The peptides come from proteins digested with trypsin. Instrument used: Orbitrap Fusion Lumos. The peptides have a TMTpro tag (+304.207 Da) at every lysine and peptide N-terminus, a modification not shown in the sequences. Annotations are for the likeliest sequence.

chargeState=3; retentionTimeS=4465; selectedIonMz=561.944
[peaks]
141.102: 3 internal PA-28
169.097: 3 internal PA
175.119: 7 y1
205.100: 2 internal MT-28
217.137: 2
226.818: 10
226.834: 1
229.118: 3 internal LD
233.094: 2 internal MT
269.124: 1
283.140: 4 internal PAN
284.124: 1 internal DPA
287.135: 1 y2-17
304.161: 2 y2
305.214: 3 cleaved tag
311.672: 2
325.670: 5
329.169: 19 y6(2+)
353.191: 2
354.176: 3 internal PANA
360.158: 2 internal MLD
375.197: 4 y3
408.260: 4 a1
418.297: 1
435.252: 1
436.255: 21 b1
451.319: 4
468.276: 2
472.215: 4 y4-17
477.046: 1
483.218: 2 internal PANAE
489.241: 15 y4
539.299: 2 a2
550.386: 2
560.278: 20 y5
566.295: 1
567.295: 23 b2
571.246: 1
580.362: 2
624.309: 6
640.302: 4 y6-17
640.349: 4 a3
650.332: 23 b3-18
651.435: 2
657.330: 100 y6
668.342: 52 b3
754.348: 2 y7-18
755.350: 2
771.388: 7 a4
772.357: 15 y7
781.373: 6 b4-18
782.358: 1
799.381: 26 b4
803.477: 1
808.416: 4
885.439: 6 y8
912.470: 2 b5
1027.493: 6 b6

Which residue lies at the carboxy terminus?
R, that is, arginine.

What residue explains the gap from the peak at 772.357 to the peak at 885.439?
Gap of 113.082 observed, consistent with residue mass 113.084 for leucine or isoleucine (L/I).

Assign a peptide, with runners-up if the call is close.
MMTMLDPANAER (confidence 0.99)

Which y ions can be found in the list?
y1, y2, y3, y4, y5, y6, y7 and y8.

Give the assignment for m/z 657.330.
That peak, m/z 657.330, is y6: the last 6 residues (PANAER), charge 1+.

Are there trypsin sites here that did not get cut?
No.